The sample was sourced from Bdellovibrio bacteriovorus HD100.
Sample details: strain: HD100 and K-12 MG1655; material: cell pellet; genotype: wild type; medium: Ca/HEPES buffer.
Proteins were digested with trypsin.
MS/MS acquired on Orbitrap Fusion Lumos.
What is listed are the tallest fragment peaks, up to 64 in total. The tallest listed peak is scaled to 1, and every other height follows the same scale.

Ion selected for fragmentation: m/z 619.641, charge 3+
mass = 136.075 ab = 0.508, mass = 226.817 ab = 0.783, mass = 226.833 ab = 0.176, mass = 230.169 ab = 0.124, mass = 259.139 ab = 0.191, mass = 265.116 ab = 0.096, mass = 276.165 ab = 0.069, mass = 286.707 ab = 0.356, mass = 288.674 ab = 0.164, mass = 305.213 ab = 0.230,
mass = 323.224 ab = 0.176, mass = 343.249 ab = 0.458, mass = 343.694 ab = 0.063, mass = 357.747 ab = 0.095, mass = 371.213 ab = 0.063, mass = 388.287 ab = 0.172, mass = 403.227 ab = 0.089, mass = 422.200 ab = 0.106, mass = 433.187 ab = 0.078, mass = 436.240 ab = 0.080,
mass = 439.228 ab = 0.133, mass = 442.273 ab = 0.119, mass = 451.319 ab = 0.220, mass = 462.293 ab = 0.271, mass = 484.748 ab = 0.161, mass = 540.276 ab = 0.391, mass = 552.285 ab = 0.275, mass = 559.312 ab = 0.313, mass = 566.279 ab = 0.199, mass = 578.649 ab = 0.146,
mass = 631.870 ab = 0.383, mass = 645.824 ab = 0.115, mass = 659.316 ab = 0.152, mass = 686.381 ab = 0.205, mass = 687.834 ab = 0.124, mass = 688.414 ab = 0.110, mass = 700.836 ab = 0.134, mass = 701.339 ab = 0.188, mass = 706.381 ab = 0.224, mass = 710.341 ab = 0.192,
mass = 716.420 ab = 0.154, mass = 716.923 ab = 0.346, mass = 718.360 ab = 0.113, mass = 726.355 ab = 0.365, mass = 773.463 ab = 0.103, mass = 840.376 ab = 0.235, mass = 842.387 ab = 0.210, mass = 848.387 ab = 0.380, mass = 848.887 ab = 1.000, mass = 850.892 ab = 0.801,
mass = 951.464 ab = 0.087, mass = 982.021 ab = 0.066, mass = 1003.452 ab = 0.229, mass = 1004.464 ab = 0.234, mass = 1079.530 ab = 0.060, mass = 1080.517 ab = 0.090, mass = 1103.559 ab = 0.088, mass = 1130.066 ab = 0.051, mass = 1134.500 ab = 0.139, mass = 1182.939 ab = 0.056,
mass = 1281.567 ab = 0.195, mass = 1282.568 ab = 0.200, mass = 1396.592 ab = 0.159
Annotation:
136.075 imm. Y
540.276 y(4)
726.355 y(5)
559.312 b(2)-17
1004.464 y(7) M+1
305.213 whole tag
1003.452 y(7)
706.381 b(3)-17
1282.568 y(9) M+1
566.279 b(6)(2+)
1281.567 y(9)
259.139 y(2)-17
701.339 b(8)-18(2+) M+1
288.674 b(2)(2+)
484.748 b(5)(2+)
1396.592 y(10)
659.316 b(7)(2+)
1134.500 y(8)
700.836 b(8)-18(2+)
439.228 y(3)
422.200 y(3)-17
951.464 b(5)-17
276.165 y(2)
Peptide matches: {"(tmtpro)-RDFMNYWTYTR": 0.99}
PTMs: a TMTpro tag on the N-terminus
Theoretical neutral mass: 1855.9000 Da
Intensity explained: 35%
Backbone bonds with an ion: 9 of 10
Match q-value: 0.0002
Source protein: Putative phosphodiesterase/alkaline phosphatase D (phoD, Q6MK96)
Residues: 141-151
Organism: Bdellovibrio bacteriovorus
Residues the ladder does not order: T10-R11